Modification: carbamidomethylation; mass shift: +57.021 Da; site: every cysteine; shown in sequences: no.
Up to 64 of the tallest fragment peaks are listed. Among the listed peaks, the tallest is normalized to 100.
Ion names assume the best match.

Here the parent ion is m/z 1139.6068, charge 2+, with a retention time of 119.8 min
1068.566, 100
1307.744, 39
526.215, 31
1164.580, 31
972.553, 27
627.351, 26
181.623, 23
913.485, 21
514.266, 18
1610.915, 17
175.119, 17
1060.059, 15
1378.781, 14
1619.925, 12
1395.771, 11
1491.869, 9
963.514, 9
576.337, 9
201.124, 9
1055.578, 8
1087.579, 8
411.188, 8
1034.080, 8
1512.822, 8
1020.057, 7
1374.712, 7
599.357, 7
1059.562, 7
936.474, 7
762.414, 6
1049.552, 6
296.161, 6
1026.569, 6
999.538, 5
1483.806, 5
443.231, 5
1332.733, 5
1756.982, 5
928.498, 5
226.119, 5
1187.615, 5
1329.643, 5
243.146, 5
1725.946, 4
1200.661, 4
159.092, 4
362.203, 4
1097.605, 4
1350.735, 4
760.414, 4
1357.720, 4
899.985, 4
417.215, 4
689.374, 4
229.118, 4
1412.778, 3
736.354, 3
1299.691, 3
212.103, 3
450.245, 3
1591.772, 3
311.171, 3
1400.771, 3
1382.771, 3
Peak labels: 362.203 (y3 +NKT), 576.337 (y5 +TL), 762.414 (y6 +W), 972.553 (y8 +PL), 1087.579 (y9 +D), 1200.661 (y10 +L), 1400.771 (y12 +SL), 1610.915 (y14 +PL), 1725.946 (y15 +D), 1068.566 (y19^2), 1382.771 (y12-18), 1059.562 (y19-18^2), 1060.059 (y19-17^2), 296.161 (int(PPT)), 411.188 (int(PPTD)), 526.215 (int(PPTDD)), 159.092 (immonium W)
ID: AAPPTDDPLSLLDPLWTLNKT
Posterior probability: 99%
Mods: none | Matched intensity: 39% | Observed mass: 2277.199 Da | Stretches of unproven order: P3-D6, P8-L9, S10-L11, P14-L15, T17-L18, N19-T21

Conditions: In terms of species, the sample is from Cricetulus griseus. Sample details: strain: CHO-K1GS (non-antibody producing); material: cell pellet; medium: CD FortiCHO with 4 mM L-glutamine; treatment: cycloheximide before harvest; dose: 100 µg/ml for 5 min; time: 96 h (exponential phase). Protease: trypsin. Instrument and fragmentation method: Orbitrap Eclipse, HCD.